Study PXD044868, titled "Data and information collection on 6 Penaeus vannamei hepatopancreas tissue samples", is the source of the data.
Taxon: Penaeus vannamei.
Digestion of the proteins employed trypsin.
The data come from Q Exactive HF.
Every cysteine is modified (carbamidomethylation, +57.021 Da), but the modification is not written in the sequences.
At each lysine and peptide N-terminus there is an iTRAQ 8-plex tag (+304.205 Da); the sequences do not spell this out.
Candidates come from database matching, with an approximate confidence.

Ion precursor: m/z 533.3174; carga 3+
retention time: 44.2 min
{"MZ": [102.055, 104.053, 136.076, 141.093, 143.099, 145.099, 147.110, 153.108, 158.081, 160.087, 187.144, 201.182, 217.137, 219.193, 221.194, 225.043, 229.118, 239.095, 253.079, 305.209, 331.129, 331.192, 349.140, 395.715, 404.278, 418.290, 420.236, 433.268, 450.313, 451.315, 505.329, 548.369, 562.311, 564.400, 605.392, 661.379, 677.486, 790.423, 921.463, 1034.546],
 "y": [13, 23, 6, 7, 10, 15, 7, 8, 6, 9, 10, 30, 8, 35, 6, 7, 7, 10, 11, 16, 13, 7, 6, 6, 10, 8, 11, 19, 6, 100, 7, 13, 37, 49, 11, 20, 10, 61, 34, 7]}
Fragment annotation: y1 = 451.315, y2 = 564.400, y3 = 677.486, b1 = 433.268, b2 = 562.311, b3 = 661.379, b4 = 790.423, b5 = 921.463, b6 = 1034.546, int EV = 229.118, Imm-E = 102.055, Imm-M = 104.053, whole tag = 305.209
Assignment: QEVEMLLK (very high, 99%)
Mods: only the fixed ones | Calculated monoisotopic mass: 1596.9370 Da | Precursor mass error: -4.2 ppm | Matched intensity: 58% | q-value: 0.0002 | Order taken from the database: none